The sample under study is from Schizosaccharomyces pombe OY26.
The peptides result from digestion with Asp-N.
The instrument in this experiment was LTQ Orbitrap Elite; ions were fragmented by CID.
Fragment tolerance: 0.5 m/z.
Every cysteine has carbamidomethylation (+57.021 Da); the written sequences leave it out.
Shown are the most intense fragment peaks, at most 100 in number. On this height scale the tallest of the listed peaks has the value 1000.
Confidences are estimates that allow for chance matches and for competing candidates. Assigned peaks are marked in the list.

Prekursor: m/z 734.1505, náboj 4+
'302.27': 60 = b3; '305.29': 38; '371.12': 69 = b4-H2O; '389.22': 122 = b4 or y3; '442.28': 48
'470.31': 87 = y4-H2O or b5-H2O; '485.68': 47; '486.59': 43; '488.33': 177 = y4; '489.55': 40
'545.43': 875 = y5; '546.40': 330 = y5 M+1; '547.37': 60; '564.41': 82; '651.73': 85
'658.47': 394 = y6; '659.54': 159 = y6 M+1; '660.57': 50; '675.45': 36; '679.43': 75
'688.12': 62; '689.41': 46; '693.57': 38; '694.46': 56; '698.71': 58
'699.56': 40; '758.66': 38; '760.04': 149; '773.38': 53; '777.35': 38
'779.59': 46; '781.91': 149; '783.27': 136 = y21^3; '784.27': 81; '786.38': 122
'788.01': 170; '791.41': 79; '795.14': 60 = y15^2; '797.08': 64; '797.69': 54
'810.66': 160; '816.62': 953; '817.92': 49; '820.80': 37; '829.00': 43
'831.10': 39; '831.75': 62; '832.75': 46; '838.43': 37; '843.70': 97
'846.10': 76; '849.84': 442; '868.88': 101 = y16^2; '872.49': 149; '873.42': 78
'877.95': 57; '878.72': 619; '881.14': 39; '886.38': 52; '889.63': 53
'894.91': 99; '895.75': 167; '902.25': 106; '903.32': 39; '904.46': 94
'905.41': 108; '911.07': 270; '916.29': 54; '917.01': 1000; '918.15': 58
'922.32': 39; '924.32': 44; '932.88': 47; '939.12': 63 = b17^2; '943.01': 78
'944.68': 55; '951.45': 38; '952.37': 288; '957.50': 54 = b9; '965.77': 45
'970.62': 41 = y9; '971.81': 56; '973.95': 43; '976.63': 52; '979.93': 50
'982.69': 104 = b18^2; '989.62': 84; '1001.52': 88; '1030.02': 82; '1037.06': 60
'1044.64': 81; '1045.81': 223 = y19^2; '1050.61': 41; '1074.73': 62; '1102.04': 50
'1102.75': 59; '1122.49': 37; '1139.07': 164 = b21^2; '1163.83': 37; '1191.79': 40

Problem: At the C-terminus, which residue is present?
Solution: Arginine, i.e. R.

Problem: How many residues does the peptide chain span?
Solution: 27 amino acid residues.

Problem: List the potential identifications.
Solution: DADSVVEQILKFSKKGMSPSQIGVTLR (firm)

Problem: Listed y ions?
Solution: y4, y5, y6, y9, y15, y16, y19 and y21.

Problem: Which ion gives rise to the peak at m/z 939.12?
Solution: The peak at m/z 939.12 comes from b17^2, that is, the first 17 residues (DADSVVEQILKFSKKGM), charge 2+.

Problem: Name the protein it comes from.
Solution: Small ribosomal subunit protein uS15 (rps13, P28189), residues 29 to 55.